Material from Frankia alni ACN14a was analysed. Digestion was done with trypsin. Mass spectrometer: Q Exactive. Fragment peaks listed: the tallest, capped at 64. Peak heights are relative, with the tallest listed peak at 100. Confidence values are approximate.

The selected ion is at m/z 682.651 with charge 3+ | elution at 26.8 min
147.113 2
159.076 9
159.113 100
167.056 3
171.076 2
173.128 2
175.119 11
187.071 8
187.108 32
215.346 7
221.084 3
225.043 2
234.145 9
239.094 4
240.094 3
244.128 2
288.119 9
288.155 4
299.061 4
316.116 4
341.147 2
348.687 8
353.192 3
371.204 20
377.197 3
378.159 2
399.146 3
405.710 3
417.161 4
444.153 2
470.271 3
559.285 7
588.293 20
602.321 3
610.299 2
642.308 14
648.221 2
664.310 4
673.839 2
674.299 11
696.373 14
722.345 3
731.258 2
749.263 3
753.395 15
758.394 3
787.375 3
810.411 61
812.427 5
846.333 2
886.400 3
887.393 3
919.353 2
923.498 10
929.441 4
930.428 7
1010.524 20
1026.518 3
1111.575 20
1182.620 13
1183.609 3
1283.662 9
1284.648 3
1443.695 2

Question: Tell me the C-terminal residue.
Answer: K (lysine).

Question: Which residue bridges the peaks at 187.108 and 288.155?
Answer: The observed gap, 101.047, agrees with the residue mass of threonine (T), 101.048.

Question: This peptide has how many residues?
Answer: The peptide is 20 residues long.

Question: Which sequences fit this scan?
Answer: SVTGEEC(cam)TATSLGGPEVHSK - very high

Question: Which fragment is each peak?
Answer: [(159.113, "a2+"), (810.411, "y8+"), (187.108, "b2+"), (1010.524, "y10+"), (1111.575, "y11+"), (371.204, "y3+"), (753.395, "y7+"), (696.373, "y6+"), (1182.620, "y12+"), (923.498, "y9+"), (1283.662, "y13+"), (288.119, "int(TGE)"), (159.076, "int(TG)"), (234.145, "y2+"), (187.071, "int(GE)"), (348.687, "y6++"), (930.428, "y18++"), (417.161, "int(TGEE)"), (316.116, "int(GEE)"), (288.155, "b3+"), (722.345, "y14++"), (470.271, "y4+"), (353.192, "y3-H2O+"), (377.197, "y7++"), (405.710, "y8++"), (1443.695, "y14+"), (846.333, "b8-H2O+"), (147.113, "y1+"), (341.147, "int(GGPE)")]

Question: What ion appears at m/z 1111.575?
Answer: Peak at m/z 1111.575, assigned y11+: the last 11 residues (TSLGGPEVHSK), charge 1+.